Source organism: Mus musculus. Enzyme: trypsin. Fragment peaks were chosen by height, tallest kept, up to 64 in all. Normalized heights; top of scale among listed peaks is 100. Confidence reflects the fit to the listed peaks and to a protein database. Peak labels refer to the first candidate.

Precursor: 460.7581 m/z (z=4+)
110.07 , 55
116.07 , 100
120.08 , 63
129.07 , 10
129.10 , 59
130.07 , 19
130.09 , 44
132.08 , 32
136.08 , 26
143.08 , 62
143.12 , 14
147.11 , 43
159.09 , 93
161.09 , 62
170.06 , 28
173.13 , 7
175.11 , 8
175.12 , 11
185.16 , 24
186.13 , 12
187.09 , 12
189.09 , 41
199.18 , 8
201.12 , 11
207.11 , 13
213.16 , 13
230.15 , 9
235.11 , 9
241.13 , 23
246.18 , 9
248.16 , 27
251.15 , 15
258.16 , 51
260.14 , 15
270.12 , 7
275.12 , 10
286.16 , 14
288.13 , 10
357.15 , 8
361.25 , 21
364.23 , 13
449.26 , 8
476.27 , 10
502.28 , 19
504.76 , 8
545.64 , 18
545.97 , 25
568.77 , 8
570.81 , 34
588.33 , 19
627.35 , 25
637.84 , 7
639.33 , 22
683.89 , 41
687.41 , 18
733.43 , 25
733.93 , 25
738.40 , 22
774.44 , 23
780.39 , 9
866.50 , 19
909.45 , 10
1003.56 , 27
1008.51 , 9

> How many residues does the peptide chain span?
Residues: 15.

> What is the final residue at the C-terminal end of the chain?
K = lysine.

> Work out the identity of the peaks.
116.07 y2-NH3++; 159.09 immonium W; 161.09 a2; 129.10 y1-H2O; 110.07 immonium H; 258.16 internal-WV-CO; 130.09 y1-NH3; 147.11 y1; 683.89 y11++; 189.09 b2; 570.81 y9++; 1003.56 y8; 248.16 y2; 136.08 immonium Y; 733.93 y12++ isotope; 627.35 y10++; 733.43 y12++; 185.16 internal-VI-CO; 639.33 y5; 738.40 y6; 361.25 y3; 866.50 y7; 502.28 y8++; 260.14 internal-TW-CO; 251.15 internal-LH; 286.16 internal-WV; 364.23 internal-ILH; 213.16 internal-VI; 476.27 y4; 288.13 internal-TW; 275.12 internal-HH; 230.15 y2-H2O; 357.15 b3-H2O; 270.12 internal-TW-H2O

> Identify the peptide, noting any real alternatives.
STWVILHHKVYDLTK
Assignment confidence: 0.99